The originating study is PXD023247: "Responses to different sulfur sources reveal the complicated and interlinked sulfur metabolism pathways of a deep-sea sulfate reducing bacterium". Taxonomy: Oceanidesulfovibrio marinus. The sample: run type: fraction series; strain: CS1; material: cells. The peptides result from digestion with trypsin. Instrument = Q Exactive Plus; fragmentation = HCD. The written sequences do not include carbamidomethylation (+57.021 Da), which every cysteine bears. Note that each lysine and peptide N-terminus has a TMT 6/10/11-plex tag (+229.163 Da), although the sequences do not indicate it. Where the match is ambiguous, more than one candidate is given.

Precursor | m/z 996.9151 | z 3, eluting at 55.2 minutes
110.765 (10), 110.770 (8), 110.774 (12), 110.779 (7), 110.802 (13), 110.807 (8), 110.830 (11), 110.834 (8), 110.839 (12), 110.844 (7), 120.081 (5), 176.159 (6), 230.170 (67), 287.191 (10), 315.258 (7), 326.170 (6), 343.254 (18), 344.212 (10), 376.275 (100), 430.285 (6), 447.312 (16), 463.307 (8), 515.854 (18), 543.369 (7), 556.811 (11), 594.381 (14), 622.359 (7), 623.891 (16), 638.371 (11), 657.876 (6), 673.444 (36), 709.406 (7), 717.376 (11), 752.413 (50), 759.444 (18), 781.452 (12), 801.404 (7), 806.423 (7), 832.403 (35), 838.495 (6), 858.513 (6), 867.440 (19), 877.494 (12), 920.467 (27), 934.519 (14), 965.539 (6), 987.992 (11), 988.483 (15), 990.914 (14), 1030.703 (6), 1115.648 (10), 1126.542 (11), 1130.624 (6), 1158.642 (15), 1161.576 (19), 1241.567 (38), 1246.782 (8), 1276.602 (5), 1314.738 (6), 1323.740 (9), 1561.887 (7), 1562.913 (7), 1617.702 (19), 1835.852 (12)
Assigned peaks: y1 = 376.275, tag ion = 230.170, y4 = 673.444, y5²⁺ = 515.854, b1 = 343.254, b5 = 759.444, y7²⁺ = 623.891, b17²⁺ = 1158.642, parent-H2O³⁺ = 990.914, y9²⁺ = 781.452, y16²⁺ = 1115.648, y20²⁺ = 1323.740, y7 = 1246.782, y2 = 463.307, y9 = 1561.887, a1 = 315.258, b3 = 543.369, b11 = 1314.738, b6 = 858.513, b2 = 430.285, b9 = 1130.624, y5 = 1030.703
Candidates: {"LSLTDVNTGLAIWESEKPISK": 0.99}
Calculated monoisotopic mass: 2987.7152 Da; Intensity explained: 43%; Bonds covered: 13 of 20; Source protein: Penicillin-binding protein activator LpoB (lpoB, A0A6P1ZD18); Location: 175-195; Precursor neutral mass: 2987.723 Da; Termini: one end was not made by the enzyme; Order taken from the database: T4-D5, N7-G9, L10-A11, W13-E14, S15-E16, P18-I19